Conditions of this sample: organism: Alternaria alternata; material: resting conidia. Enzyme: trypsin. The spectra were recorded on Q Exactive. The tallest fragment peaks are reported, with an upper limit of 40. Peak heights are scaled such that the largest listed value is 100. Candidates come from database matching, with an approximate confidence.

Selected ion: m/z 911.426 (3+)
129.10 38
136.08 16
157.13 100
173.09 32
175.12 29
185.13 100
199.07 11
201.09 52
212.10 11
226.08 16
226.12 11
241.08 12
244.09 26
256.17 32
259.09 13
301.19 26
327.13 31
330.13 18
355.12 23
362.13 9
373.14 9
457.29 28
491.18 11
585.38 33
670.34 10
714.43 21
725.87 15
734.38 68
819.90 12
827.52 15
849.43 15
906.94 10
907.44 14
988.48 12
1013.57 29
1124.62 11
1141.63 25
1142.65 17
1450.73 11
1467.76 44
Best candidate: ALAEENEYDTEPNDQGEIEKRPGK [99%]
Modified residues: none; Molecular formula: C114H178N32O46; Monoisotopic mass: 2731.2573 Da; Explained intensity: 89%; Bonds covered: 13 of 23
Fragment matches:
* 185.13 = b2
* 157.13 = a2
* 734.38 = y13++
* 201.09 = AE internal
* 1467.76 = y13
* 129.10 = y1-H2O
* 585.38 = y5
* 173.09 = AE-CO internal
* 256.17 = b3
* 327.13 = PND internal
* 1013.57 = y9
* 457.29 = y4
* 244.09 = EN internal
* 301.19 = y3
* 1141.63 = y10
* 355.12 = EEN-H2O internal
* 714.43 = y6
* 330.13 = AEE internal
* 136.08 = immonium Y
* 226.08 = EN-H2O internal
* 827.52 = y7
* 849.43 = y15++
* 725.87 = y13-NH3++
* 907.44 = y16++ isotope
* 259.09 = EE internal
* 988.48 = y17++
* 241.08 = EE-H2O internal
* 212.10 = PN internal
* 1124.62 = y10-NH3
* 1450.73 = y13-NH3
* 906.94 = y16++
* 373.14 = EEN internal